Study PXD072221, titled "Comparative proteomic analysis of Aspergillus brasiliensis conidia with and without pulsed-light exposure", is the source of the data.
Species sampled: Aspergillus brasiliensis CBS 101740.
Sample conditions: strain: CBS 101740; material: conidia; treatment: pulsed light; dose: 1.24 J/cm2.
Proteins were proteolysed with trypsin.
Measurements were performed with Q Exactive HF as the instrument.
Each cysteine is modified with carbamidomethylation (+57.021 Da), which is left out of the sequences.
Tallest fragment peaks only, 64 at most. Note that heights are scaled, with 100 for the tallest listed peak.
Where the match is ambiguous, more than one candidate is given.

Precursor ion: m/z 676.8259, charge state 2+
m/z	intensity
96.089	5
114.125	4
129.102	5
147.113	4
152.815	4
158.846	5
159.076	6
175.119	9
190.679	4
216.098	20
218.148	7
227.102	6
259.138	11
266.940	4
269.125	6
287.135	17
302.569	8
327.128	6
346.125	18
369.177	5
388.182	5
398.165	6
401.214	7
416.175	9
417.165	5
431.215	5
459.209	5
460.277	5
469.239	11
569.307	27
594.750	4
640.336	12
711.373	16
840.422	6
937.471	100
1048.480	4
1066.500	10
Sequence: TGGAEPEAAPAPER
Estimated confidence: secure
Could also be: nothing close
Monoisotopic mass: 1351.6368 Da
Precursor error: +0.3 ppm
Intensity explained: 74%
Backbone bonds with an ion: 10 of 13
Source protein: Eukaryotic translation initiation factor 3 subunit A (TIF32, A0A1L9UTE8)
Organism: Aspergillus brasiliensis
Neutral mass: 1351.637 Da
Peak assignments: 175.119 (y1); 401.214 (y3); 569.307 (y5); 640.336 (y6); 711.373 (y7); 840.422 (y8); 937.471 (y9); 469.239 (y9^2); 1066.500 (y10); 159.076 (b2); 216.098 (b3); 287.135 (b4); 416.175 (b5); 269.125 (b4-H2O); 398.165 (b5-H2O); 259.138 (a4); 388.182 (a5); 227.102 (internal EP); 369.177 (internal PEAA)